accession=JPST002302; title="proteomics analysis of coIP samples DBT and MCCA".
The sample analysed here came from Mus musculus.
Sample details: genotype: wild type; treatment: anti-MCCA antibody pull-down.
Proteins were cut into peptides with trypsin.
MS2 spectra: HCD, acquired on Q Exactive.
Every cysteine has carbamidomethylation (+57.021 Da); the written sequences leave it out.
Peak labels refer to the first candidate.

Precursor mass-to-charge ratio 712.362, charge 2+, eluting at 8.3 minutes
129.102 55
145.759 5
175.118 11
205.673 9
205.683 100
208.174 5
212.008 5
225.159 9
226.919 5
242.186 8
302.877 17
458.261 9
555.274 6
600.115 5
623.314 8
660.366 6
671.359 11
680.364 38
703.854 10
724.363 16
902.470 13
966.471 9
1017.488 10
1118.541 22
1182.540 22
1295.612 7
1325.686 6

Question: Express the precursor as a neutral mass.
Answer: 1422.709 Da, where the mass equals 2 times (m/z − 1.00728).

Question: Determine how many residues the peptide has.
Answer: Its length is 12 residues.

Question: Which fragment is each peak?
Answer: 175.118 = y1 +R; 623.314 = y5; 724.363 = y6 +T; 966.471 = y8 +NQ; 1182.540 = y10 +TD; 1295.612 = y11 +L; 242.186 = b2 +KL; 458.261 = b4 +TD; 660.366 = y6-CH4SO; 902.470 = y8-CH4SO; 1017.488 = y9-CH4SO; 1118.541 = y10-CH4SO; 225.159 = b2-NH3; 555.274 = b5-NH3; 680.364 = p-CH4SO^2; 703.854 = p-NH3^2

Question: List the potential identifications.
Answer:
1) KLTDNQTSTM[Oxidation]IR - firm, 99%

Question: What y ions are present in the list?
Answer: y1, y5, y6, y8, y10 and y11.

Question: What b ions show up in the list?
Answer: b2 and b4.

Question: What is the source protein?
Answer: Protein argonaute-2 (Ago2, Q8CJG0), residues 356 to 367.